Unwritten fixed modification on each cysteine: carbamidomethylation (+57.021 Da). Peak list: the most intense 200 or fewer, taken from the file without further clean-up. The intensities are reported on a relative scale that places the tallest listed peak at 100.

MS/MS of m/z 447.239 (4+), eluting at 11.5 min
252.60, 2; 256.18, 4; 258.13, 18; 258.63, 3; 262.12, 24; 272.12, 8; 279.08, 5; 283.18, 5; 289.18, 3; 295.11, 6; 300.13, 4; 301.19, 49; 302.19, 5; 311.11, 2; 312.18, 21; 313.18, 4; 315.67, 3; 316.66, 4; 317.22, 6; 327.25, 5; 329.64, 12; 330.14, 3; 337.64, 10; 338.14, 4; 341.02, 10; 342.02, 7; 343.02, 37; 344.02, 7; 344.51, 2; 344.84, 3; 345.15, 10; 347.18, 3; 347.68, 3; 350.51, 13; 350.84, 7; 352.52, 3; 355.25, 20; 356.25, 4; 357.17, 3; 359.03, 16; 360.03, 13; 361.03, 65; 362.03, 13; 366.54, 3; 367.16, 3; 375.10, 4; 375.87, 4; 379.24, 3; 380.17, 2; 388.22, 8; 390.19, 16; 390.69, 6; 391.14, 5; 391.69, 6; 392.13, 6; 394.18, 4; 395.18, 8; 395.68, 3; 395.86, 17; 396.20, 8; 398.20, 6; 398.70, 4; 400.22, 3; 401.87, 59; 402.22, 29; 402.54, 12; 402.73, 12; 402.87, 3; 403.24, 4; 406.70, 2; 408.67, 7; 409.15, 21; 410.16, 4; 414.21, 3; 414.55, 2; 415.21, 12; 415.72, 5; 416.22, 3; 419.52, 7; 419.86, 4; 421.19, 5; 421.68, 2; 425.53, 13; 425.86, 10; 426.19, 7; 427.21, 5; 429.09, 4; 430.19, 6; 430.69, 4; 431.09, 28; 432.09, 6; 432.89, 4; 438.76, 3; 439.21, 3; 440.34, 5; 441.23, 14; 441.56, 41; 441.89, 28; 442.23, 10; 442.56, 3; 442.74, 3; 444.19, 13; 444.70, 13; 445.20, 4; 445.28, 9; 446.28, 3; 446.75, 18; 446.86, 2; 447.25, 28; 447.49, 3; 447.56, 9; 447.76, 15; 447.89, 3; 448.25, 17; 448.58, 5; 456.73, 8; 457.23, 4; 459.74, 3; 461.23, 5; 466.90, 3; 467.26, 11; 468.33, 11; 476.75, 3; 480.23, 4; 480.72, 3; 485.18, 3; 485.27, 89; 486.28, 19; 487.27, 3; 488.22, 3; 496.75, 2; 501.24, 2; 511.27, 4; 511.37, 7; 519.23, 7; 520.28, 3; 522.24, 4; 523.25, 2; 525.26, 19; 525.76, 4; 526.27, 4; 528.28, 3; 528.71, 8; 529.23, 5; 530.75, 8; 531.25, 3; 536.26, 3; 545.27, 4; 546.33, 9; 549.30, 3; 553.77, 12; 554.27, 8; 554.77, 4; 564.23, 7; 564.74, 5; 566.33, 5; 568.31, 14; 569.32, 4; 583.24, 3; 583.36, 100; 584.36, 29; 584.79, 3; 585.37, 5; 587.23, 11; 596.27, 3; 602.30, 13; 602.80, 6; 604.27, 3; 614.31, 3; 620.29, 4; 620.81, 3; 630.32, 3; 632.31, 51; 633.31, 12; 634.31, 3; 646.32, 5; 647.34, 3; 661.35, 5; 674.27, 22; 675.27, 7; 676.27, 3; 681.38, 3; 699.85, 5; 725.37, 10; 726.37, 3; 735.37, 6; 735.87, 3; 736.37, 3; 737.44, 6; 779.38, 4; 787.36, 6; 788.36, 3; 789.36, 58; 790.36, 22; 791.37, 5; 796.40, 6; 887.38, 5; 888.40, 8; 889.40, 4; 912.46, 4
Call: RVVIDPGHGGHDTGAIGK 0.99
Modified residues: none
Formula: C76H124N26O24
Calculated mass: 1784.9282 Da
Matched intensity: 22%
Bond coverage: 13 of 17
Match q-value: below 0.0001
Protein's organism: Myxococcus xanthus
Residues whose order the peaks leave open: R1-V2, G9-H11, G17-K18
Ion assignments: b5 583.36, y13+++ 401.87, b5 M+1 584.36, b3 355.25, y11++ 525.26, y11+++ 350.51, y13++ 602.30, y12++ 553.77, b4 468.33, y5 445.28, y6 546.33, y12++ M+1 554.27, y10++ 456.73, y11+++ M+1 350.84, b15++ 735.37, b7 737.44, y3 317.22, y13++ M+1 602.80, b5-NH3 566.33, b5 M+2 585.37, b5-H2O++ 283.18, a3 327.25, b14++ 699.85, y7 661.35, y11++ M+1 525.76, b11+++ 375.87, b2 256.18, b3 M+1 356.25, y11++ M+2 526.27, y10++ M+1 457.23, y10 912.46, y12-NH3++ 545.27, b14+++ 466.90, precursor-H2O++++ 442.74, b12+++ 414.21, b15++ M+1 735.87, b15++ M+2 736.37, b12++ 620.81, b16+++ 528.28
Likely also present: M(ox)MTATLSCDHR/3 at m/z 446.86, with b2 279.08, y2 312.18, y3 427.21, y4 587.23, y5 674.27, y6 787.36, y7 888.40

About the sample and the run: Sample source (organism): Myxococcus xanthus DK 1622. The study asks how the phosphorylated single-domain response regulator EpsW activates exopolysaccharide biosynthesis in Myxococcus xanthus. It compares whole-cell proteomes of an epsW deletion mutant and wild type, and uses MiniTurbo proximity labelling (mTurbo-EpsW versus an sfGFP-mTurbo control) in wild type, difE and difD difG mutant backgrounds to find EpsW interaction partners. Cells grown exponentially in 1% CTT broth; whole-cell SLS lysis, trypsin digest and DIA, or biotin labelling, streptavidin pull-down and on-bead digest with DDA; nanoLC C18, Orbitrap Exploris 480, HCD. Recorded for this sample: strain: DK1622 background; material: cells. Digestion was done with trypsin. Mass spectrometer Orbitrap Exploris 480, fragmentation HCD.